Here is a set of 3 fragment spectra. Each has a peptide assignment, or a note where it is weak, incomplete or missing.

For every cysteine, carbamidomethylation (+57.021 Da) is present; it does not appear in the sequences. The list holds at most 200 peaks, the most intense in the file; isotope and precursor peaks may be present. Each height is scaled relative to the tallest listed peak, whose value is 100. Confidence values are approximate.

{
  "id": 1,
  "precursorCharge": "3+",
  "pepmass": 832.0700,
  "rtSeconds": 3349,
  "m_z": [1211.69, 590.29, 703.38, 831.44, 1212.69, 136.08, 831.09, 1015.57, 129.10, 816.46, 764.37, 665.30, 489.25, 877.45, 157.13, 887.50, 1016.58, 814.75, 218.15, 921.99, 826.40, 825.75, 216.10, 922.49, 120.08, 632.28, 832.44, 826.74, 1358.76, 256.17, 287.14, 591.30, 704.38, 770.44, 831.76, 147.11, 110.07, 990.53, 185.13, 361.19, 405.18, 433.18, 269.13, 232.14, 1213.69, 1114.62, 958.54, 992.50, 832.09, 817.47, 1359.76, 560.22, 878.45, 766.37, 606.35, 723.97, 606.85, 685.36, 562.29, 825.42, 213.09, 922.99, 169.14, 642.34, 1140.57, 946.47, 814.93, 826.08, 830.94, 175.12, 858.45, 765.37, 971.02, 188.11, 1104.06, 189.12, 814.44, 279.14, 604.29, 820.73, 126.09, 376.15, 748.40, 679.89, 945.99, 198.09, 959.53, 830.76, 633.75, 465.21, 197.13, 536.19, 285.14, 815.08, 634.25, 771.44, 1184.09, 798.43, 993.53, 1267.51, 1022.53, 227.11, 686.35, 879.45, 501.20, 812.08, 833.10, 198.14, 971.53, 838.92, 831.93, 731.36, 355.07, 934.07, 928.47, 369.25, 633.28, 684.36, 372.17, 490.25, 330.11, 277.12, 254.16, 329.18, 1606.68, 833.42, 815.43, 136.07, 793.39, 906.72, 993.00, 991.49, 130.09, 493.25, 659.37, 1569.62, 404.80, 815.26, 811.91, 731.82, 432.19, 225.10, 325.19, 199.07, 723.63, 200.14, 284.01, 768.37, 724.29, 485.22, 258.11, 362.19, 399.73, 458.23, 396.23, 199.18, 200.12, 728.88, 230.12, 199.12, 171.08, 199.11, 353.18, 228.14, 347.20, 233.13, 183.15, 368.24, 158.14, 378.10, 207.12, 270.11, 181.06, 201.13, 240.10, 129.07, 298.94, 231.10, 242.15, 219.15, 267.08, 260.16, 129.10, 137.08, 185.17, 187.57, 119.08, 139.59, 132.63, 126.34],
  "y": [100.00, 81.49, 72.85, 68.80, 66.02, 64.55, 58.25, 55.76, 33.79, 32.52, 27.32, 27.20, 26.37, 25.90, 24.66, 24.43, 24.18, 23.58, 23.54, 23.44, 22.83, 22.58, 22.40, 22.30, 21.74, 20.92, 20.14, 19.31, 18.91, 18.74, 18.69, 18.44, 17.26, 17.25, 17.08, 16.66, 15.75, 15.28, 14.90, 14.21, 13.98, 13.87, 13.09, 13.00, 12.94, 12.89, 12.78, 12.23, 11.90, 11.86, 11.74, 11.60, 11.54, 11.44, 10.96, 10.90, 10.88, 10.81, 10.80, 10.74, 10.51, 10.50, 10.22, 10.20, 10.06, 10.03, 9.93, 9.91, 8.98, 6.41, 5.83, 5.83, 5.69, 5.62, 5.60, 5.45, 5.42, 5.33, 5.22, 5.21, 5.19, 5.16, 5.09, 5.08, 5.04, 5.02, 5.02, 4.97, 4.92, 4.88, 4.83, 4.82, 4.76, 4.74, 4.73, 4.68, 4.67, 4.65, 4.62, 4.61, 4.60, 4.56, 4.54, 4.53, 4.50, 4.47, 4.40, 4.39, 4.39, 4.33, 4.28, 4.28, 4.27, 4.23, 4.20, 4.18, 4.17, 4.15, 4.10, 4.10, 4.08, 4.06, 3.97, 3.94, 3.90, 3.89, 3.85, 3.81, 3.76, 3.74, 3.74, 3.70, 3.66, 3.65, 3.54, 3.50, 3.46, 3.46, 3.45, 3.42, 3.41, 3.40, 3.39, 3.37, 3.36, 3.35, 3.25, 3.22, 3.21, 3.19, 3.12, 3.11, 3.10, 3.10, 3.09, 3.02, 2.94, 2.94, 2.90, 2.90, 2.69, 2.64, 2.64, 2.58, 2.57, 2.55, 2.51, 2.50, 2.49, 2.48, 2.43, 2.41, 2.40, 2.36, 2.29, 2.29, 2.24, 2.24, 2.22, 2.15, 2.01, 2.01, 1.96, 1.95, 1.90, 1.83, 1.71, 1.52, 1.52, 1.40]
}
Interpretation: (ac)-KSAYCPYSHFPVGAALLTQEGR, probability 75%; or K(ac)SAYCPYSHFPVGAALLTQEGR, probability 10%
Peak assignments for the leading candidate:
  110.07 imm. H
  120.08 imm. F
  129.07 int GA
  136.08 imm. Y
  137.08 imm. Y M+1
  157.13 int AL-CO
  158.14 int AL-CO M+1
  169.14 int PV-CO
  175.12 y1
  185.13 int AL
  197.13 int PV
  225.10 int SH
  228.14 int VGA
  230.12 int TQ
  232.14 y2
  240.10 int QE-H2O
  256.17 int AAL
  258.11 int QE
  285.14 int HF
  287.14 y5-NH3++
  325.19 int PVGA
  329.18 b3
  361.19 y3
  362.19 y3 M+1
  369.25 int AALL
  372.17 int SHF
  399.73 y7-H2O++
  485.22 int PYSH
  489.25 y4
  490.25 y4 M+1
  590.29 y5
  591.30 y5 M+1
  606.35 y12++
  606.85 y12++ M+1
  632.28 int PYSHF
  633.28 b10-H2O++
  685.36 y6-H2O
  686.35 y6-NH3
  703.38 y6
  704.38 y6 M+1
  816.46 y7
  817.47 y7 M+1
  826.40 precursor-NH3+++
  826.74 precursor-NH3+++ M+1
  832.09 precursor+++
  887.50 y8
  921.99 y17++
  922.49 y17++ M+1
  922.99 y17++ M+2
  958.54 y9
  1015.57 y10
  1016.58 y10 M+1
  1114.62 y11
  1211.69 y12
  1212.69 y12 M+1
  1213.69 y12 M+2
  1358.76 y13
  1359.76 y13 M+1

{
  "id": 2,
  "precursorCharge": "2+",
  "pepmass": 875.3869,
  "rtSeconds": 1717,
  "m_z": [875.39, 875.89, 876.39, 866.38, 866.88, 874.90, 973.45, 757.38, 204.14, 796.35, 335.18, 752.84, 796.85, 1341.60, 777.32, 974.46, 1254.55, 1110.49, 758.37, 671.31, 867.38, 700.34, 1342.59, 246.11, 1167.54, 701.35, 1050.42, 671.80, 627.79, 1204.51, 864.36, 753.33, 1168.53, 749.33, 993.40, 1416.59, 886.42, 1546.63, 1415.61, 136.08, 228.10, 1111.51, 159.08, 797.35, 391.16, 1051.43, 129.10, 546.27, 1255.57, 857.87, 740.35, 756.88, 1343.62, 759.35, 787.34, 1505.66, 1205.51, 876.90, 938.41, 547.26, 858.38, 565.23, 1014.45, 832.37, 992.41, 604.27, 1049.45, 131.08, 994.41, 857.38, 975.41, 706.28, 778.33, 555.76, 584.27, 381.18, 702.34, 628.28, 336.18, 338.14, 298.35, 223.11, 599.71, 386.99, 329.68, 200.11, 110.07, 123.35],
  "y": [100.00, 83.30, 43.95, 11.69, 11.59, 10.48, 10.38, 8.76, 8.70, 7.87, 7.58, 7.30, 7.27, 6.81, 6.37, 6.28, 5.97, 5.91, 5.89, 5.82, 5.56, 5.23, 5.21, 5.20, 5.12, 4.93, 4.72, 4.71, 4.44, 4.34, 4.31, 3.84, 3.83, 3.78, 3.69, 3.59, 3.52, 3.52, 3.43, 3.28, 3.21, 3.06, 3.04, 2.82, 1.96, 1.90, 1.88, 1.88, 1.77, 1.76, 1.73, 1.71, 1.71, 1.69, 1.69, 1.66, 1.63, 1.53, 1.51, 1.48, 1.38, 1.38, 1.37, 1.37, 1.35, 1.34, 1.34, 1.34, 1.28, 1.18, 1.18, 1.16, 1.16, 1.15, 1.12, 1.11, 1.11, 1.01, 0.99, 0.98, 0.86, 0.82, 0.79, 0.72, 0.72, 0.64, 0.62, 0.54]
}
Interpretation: SASYSSGHSQ(deam)GPGPNMGK, probability 99%
Peak assignments:
  110.07 imm. H
  129.10 y1-H2O
  131.08 a2
  136.08 imm. Y
  159.08 b2
  204.14 y2
  228.10 b3-H2O
  246.11 b3
  335.18 y3
  338.14 int SYS
  391.16 b4-H2O
  546.27 y5
  555.76 y11++
  565.23 b6-H2O
  584.27 y12++
  627.79 y13++
  628.28 y13++ M+1
  671.31 y14++
  671.80 y14++ M+1
  700.34 y7
  740.35 y8-NH3
  749.33 a8
  752.84 y15++
  757.38 y8
  777.32 b8
  787.34 y16-H2O++
  796.35 y16++
  796.85 y16++ M+1
  797.35 y16++ M+2
  864.36 b9
  866.38 precursor-H2O++
  866.88 precursor-H2O++ M+1
  867.38 precursor-H2O++ M+2
  875.39 precursor++
  875.89 precursor++ M+1
  876.39 precursor++ M+2
  876.90 precursor++ M+3
  886.42 y9
  973.45 y10
  974.46 y10 M+1
  993.40 b10
  994.41 b10 M+1
  1050.42 b11
  1051.43 b11 M+1
  1167.54 y12
  1204.51 b13
  1205.51 b13 M+1
  1254.55 y13
  1341.60 y14
  1342.59 y14 M+1
  1415.61 b15
  1546.63 b16

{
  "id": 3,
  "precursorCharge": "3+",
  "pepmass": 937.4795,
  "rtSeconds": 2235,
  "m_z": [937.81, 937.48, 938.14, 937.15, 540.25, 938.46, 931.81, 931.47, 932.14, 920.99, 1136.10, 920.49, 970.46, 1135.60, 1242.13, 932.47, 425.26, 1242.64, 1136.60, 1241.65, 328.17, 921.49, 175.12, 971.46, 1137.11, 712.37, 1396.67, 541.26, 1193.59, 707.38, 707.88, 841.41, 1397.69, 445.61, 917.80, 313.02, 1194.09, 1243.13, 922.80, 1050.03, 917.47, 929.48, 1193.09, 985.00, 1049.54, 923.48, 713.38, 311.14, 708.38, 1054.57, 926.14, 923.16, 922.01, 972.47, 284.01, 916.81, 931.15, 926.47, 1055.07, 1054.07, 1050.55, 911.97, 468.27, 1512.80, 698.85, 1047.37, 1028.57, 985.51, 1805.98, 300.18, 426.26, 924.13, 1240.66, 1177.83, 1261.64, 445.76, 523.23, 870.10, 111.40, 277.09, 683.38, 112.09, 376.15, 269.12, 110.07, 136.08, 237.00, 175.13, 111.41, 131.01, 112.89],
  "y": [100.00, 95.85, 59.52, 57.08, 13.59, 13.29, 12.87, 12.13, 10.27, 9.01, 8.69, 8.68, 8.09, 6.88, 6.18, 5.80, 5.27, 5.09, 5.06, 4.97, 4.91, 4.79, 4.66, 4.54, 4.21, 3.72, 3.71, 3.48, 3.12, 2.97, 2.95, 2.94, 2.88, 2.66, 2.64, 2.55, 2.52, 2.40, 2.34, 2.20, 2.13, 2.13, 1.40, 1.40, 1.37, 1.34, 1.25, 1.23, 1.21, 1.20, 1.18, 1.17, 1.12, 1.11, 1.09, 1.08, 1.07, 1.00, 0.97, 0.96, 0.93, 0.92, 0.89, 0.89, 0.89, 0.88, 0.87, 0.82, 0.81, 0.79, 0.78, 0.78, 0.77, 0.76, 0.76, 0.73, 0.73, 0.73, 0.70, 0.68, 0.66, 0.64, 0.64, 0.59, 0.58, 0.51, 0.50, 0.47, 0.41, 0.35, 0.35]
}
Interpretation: NGRPDYIIVTQRPLTDEEGTEHLR with an M+1 precursor, probability 90%
Peak assignments:
  110.07 imm. H
  112.09 imm. R-NH3
  136.08 imm. Y
  175.12 y1
  300.18 a3
  311.14 b3-NH3
  328.17 b3
  376.15 int PDY
  425.26 y3
  426.26 y3 M+1
  523.23 b5-NH3
  540.25 b5
  541.26 b5 M+1
  698.85 y12++
  707.38 b12++
  707.88 b12++ M+1
  708.38 b12++ M+2
  712.37 y6
  841.41 y7
  911.97 b16-NH3++
  920.49 b16++
  920.99 b16++ M+1
  921.49 b16++ M+2
  929.48 b8
  931.15 precursor-H2O+++
  931.47 precursor-NH3+++
  931.81 precursor-NH3+++ M+1
  932.14 precursor-NH3+++ M+2
  932.47 precursor-NH3+++ M+3
  937.15 precursor+++
  937.48 precursor+++ M+1
  937.81 precursor+++ M+2
  938.14 precursor+++ M+3
  970.46 y8
  971.46 y8 M+1
  972.47 y8 M+2
  985.00 b17++
  1028.57 b9
  1049.54 b18++
  1054.07 y18++
  1135.60 y19++
  1136.10 y19++ M+1
  1136.60 y19++ M+2
  1193.09 b21++
  1193.59 b21++ M+1
  1194.09 b21++ M+2
  1241.65 y21++
  1261.64 b22++
  1396.67 y12

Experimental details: The analysed material came from Homo sapiens. Digestion enzyme: trypsin. Note that fragmentation was by HCD.